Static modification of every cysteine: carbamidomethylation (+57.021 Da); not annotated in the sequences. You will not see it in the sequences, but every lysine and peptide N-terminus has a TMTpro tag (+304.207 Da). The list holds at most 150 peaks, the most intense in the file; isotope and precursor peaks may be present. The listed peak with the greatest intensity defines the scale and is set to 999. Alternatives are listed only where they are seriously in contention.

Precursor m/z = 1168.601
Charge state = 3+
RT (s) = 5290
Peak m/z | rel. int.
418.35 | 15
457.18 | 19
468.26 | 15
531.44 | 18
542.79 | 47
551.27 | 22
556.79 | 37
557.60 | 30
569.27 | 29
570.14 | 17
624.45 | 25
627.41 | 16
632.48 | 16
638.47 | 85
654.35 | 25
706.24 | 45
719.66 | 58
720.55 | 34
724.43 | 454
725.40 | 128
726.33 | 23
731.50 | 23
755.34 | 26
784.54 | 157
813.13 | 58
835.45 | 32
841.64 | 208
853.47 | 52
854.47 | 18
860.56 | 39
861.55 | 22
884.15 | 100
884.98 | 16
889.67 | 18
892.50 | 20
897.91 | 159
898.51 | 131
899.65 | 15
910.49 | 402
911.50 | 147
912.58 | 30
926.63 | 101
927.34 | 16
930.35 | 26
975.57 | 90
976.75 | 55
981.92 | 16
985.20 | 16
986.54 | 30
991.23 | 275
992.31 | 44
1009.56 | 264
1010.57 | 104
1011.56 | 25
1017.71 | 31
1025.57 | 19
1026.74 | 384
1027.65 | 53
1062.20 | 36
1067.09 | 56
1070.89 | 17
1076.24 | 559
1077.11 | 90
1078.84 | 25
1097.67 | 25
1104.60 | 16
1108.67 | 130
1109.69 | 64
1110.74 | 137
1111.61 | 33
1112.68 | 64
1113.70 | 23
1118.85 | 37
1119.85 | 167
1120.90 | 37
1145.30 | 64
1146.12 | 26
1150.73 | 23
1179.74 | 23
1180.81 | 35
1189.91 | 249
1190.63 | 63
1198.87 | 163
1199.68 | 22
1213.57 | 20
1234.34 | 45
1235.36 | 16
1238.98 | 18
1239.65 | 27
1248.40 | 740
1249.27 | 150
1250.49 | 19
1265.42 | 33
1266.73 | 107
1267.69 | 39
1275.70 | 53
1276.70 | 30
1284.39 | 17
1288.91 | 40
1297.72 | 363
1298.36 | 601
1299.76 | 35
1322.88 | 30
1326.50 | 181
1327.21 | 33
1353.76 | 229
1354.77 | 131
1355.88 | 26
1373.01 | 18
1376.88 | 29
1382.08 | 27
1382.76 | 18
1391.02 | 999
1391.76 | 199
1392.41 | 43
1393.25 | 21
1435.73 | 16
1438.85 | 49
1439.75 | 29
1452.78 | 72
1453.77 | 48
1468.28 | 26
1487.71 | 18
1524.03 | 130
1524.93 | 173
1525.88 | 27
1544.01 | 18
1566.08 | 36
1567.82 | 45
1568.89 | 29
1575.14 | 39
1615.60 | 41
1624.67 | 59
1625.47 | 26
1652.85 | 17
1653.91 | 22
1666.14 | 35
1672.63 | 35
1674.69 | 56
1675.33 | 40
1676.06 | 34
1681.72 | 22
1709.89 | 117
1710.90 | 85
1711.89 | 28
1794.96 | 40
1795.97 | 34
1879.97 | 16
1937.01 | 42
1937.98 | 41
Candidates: {"ILTVEDHYYEGGIGEAVSSAVVGEPGITVTH": "99%"}
Chemical formula: C150[13C]7H244N36[15N]2O52
Calculated monoisotopic mass: 3502.7792 Da
Intensity explained: 68%
Protein: Transketolase (TKT, P29401)
Organism: Homo sapiens
Peak labels:
- y7, 724.43
- y8, 853.47
- y9, 910.49
- y10, 1009.56
- y11, 1108.67
- y12, 1179.74
- y13, 1266.73
- y14, 1353.76
- y15, 1452.78
- y17, 1652.85
- y18, 1709.89
- y20, 1879.97
- y21, 1937.01
- y26(2+), 1322.88
- b4, 731.50
- b5, 860.56
- b6, 975.57
- b7, 1112.68
- b8, 1275.70
- b8(2+), 638.47
- b9, 1438.85
- b10, 1567.82
- b10(2+), 784.54
- b12, 1681.72
- b12(2+), 841.64
- b13, 1794.96
- b13(2+), 897.91
- b14(2+), 926.63
- b15(2+), 991.23
- b16(2+), 1026.74
- b17(2+), 1076.24
- b18(2+), 1119.85
- b20(2+), 1198.87
- b21(2+), 1248.40
- b22(2+), 1297.72
- b23(2+), 1326.50
- b24(2+), 1391.02
- y8-H2O, 835.45
- b18-H2O(2+), 1110.74
- b20-H2O(2+), 1189.91
- y16 or b27(2+), 1524.03
- y7 isotope, 725.40
- y8 isotope, 854.47
- b5 isotope, 861.55
- y9 isotope, 911.50
- b6 isotope, 976.75
- y10 isotope, 1010.57
- y11 isotope, 1109.69
- b7 isotope, 1113.70
- y13 isotope, 1267.69
- b8 isotope, 1276.70
- y14 isotope, 1354.77
- b9 isotope, 1439.75
- y15 isotope, 1453.77
- b10 isotope, 1568.89
- y18 isotope, 1710.90
- b13 isotope, 1795.97
- y21 isotope, 1937.98

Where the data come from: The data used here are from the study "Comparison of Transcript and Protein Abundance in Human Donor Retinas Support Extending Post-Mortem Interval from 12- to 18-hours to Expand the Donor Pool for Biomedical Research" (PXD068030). Biological source: Homo sapiens. Sample conditions: material: retina (macular punch inferior to fovea); mixed in multiplex: post-mortem interval 12 h and 18 h, 7 donors; fraction: high pH fraction 24% acetonitrile. Digestion enzyme: trypsin. Spectra were acquired by CID fragmentation; the instrument was Orbitrap Eclipse. MS2 resolution: low (0.5 m/z tolerance).